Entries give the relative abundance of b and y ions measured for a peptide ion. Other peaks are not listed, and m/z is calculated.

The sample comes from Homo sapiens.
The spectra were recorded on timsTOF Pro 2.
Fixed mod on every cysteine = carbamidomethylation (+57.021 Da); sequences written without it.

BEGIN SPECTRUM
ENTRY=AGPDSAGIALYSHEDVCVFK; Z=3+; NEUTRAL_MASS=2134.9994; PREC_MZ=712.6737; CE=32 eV
# m/z;Height [%];Ion
560.758;100;y9^2
642.290;80;y10^2
898.438;60;y16^2
1004.478;49;y18^2
517.242;39;y8^2
955.951;39;y17^2
1467.694;32;y12
553.280;28;y4
819.403;27;y14^2
854.922;27;y15^2
1396.657;21;y11
END SPECTRUM

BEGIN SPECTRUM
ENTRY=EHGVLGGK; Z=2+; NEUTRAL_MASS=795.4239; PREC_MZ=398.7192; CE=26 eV
# m/z;Height [%];Ion
374.240;100;y4
261.156;56;y3
324.130;41;b3
530.330;29;y6
593.304;23;b6
473.308;16;y5
END SPECTRUM

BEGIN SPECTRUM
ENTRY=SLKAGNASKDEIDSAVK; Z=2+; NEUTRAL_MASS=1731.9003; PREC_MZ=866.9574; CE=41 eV
# m/z;Height [%];Ion
632.361;100;y6
404.250;99;y4
642.357;62;b7
317.218;61;y3
519.277;58;y5
400.255;57;b4
761.404;44;y7
857.484;38;b9
1487.734;29;b15
876.431;27;y8
1333.659;26;y13
571.320;25;b6
457.277;24;b5
1404.697;24;y14
1329.664;13;b13
END SPECTRUM